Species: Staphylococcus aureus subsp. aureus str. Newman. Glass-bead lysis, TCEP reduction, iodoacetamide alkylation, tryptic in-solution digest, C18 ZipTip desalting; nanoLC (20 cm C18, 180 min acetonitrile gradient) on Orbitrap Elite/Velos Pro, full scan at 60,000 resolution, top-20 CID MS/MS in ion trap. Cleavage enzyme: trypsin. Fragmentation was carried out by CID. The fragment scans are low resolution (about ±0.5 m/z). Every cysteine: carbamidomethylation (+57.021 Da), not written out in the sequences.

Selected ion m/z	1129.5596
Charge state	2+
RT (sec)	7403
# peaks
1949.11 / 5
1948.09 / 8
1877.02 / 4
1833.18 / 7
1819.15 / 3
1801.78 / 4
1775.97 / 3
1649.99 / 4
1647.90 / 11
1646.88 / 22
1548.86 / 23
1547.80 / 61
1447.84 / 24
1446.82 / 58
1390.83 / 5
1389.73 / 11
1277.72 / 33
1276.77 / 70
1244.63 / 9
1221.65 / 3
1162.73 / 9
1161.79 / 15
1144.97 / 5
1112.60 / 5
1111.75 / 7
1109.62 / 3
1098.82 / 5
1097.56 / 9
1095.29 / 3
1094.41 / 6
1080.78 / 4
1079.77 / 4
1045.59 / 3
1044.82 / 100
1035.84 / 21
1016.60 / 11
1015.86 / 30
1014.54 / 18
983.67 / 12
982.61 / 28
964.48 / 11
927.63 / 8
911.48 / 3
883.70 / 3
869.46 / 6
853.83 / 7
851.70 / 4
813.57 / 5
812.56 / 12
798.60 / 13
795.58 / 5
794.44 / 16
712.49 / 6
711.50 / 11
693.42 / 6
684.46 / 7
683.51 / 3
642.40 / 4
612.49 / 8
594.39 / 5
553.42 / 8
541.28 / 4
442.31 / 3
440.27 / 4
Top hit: AVGPTGEVTGIDFSENMLEVGK[Label:13C(6)15N(2)] (99%)
PTMs: a heavy SILAC label on K22
Chemical formula: C91[13C]6H156N22[15N]2O35S
Intensity explained: 87%
Cleavages seen: 16 of 21
Protein match: Demethylmenaquinone methyltransferase (menG, A6QH20)
Residues: 70-91
Organism: Staphylococcus aureus
Neutral mass: 2257.105 Da
Order not shown by the fragments: A1-V2, P4-G6, V20-K22
Fragment annotation: 1044.82 = y20^2; 1276.77 = y11; 1547.80 = y14; 1446.82 = y13; 1277.72 = y11 13C; 1015.86 = y19^2; 982.61 = b11; 1447.84 = y13 13C; 1548.86 = y14 13C; 1646.88 = y15; 1035.84 = y20-H2O^2; 1014.54 = y9; 794.44 = b9-H2O; 1161.79 = y10; 798.60 = y7; 812.56 = b9; 983.67 = b11 13C; 711.50 = b8; 1389.73 = y12; 1647.90 = y15 13C; 964.48 = b11-H2O; 1097.56 = b12; 1244.63 = b13; 1162.73 = y10 13C; 1948.09 = b19; 927.63 = y8; 612.49 = b7; 553.42 = y5; 684.46 = y6; 693.42 = b8-H2O; 869.46 = b10; 712.49 = b8 13C; 594.39 = b7-H2O; 1390.83 = y12 13C; 813.57 = b9 13C; 795.58 = b9-H2O 13C; 1949.11 = b19 13C; 1079.77 = b12-H2O; 440.27 = y4; 683.51 = a8; 1775.97 = y16